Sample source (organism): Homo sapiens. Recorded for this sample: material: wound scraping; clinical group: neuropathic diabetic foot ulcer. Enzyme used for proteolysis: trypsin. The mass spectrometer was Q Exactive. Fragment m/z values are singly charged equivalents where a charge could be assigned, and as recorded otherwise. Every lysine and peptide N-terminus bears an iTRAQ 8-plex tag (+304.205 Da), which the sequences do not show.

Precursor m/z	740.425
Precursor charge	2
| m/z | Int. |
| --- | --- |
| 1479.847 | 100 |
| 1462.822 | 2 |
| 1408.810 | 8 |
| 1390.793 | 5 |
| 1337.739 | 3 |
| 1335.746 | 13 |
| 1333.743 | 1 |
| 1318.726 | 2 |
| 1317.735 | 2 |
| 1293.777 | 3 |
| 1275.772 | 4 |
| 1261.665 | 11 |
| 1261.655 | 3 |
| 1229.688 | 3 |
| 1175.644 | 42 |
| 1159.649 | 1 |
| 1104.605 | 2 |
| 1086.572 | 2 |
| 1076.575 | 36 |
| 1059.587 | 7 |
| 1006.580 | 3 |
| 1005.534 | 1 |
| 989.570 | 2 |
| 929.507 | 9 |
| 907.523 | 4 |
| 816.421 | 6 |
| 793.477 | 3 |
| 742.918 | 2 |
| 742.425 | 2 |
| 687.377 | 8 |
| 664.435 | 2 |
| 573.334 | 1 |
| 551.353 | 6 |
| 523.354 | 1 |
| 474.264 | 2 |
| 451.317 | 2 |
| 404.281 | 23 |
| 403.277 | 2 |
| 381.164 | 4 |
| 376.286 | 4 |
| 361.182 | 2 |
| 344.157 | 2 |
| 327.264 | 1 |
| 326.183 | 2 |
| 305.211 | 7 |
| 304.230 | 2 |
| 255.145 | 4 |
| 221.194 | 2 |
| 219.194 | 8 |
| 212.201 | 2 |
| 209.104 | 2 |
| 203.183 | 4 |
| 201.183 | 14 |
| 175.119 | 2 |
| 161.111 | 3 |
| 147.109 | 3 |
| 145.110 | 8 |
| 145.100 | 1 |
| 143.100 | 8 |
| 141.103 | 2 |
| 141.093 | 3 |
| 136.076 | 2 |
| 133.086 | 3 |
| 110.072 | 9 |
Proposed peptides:
1. VFLENVIRDA (very strong)
Mods: only the fixed ones
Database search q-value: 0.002
From protein: Histone H4 (H4C1, P62805)
Position in protein: 61-70
Species: Homo sapiens
Precursor neutral mass: 1478.835 Da
Termini: one end was not made by the enzyme
Residues whose order the peaks leave open: none
Fragment annotation:
305.211  cleaved tag
344.157  y3-NH3
361.182  y3
376.286  a1
404.281  b1
474.264  y4
523.354  a2
551.353  b2
573.334  y5
664.435  b3
687.377  y6
793.477  b4
816.421  y7
907.523  b5
929.507  y8
989.570  b6-NH3
1006.580  b6
1076.575  y9
1275.772  b8
1390.793  b9
1479.847  p